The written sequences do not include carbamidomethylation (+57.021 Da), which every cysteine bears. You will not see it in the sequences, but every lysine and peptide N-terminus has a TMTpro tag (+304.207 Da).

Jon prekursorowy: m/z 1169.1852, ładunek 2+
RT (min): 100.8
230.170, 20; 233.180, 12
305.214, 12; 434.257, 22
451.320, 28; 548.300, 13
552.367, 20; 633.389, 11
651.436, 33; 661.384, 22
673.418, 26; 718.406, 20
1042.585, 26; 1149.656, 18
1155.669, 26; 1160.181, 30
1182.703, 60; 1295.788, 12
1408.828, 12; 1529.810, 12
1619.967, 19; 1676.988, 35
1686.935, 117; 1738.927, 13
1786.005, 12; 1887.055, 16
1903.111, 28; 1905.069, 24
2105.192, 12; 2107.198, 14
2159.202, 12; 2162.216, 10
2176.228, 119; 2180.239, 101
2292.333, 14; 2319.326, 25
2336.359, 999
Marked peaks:
451.320 y1 +K
552.367 y2 +T
651.436 y3 +V
1182.703 y8
1295.788 y9 +I
1619.967 y12 +PLN
1676.988 y13 +G
434.257 b1 +E
548.300 b3 +GG
661.384 b4 +L
718.406 b5 +G
1042.585 b8 +PLN
1155.669 b9 +I
1686.935 b14
1786.005 b15 +V
1887.055 b16 +T
633.389 a4
1160.181 precursor-H2O^2
305.214 intact tag
Plausible peptides: {"EGGLGPLNIPLLADVTK with a sodium ion in place of a proton (+21.982 Da); the site is not settled": "90%"}
Measured neutral mass: 2336.356 Da

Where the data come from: The origin of the sample is Rattus norvegicus. Sample conditions: material: hippocampus; time: aged (70 weeks old at start); tmt mix: ethanol gavage and water gavage rats; fraction: 12. Proteins were proteolysed with trypsin. What were the spectra measured on? Q Exactive HF.